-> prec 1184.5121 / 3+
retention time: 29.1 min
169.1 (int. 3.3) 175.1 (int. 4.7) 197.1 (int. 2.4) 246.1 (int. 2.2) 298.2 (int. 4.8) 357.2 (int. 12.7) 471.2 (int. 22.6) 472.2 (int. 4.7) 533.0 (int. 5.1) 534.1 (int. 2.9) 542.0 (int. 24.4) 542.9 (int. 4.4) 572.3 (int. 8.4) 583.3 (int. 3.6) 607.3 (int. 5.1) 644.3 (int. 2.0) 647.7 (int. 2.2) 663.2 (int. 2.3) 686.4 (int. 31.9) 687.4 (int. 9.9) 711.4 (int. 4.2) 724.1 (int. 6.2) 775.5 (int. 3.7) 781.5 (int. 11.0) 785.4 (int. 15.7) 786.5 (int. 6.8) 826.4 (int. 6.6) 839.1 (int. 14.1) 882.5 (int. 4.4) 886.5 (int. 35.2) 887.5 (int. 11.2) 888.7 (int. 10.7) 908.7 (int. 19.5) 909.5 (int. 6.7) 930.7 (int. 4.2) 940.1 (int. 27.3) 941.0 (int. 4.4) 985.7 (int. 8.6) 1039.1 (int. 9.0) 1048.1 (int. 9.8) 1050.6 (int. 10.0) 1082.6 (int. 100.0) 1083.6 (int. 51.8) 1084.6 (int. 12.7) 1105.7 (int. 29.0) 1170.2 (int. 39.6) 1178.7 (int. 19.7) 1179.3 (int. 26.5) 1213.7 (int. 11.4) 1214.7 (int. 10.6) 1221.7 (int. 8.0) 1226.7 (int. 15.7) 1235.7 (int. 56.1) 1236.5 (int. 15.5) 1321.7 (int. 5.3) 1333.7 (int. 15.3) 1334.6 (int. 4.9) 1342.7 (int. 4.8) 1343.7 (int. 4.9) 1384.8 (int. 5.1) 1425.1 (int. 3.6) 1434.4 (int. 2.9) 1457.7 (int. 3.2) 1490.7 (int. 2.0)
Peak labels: 175.1: y1 | 246.1: y2 | 471.2: y4 | 572.3: y5 | 686.4: y6 | 785.4: y7 | 886.5: y8 | 985.7: y9 | 1082.6: y10 | 542.0: y10^2 | 1213.7: y11 | 607.3: y11^2 | 1342.7: y12 | 1457.7: y13 | 357.2: b3 | 583.3: b5 | 711.4: b6 | 826.4: b7 | 724.1: b13^2 | 781.5: b14^2 | 839.1: b15^2 | 882.5: b16^2 | 940.1: b17^2 | 1048.1: b19^2 | 1105.7: b20^2 | 1170.2: b21^2 | 1235.7: b22^2 | 1333.7: b24^2 | 1490.7: b27^2 | 1039.1: b19-H2O^2 | 1226.7: b22-H2O^2 | 1178.7: precursor-H2O^3 | 472.2: y4+i | 687.4: y6+i | 786.5: y7+i | 887.5: y8+i | 1083.6: y10+i | 1214.7: y11+i | 1343.7: y12+i
Possible sequences:
1. AERPEKDSETSSEDDSDSEDEMPVTVNTPQAR | 0.99
Theoretical neutral mass: 3550.5125 Da | Precursor mass error: +0.5 ppm | Share of listed intensity explained: 79% | Stretches of unproven order: A1-R3, P4-E5, S8-E13, S18-E19, P29-Q30

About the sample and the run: Material from Mus musculus was analysed. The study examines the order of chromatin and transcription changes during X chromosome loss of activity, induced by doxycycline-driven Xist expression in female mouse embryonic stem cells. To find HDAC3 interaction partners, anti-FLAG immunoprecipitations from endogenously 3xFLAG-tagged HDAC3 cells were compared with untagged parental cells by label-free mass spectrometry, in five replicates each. The sample: strain: TX1072 female embryonic stem cell line or derived clone; material: embryonic stem cell nuclear extract; extract: anti-FLAG immunoprecipitation, on-bead digest. Protease: trypsin. The fragmentation method was HCD, and the measurements were made on Orbitrap Fusion. The fragment scans are low resolution (about ±0.5 m/z).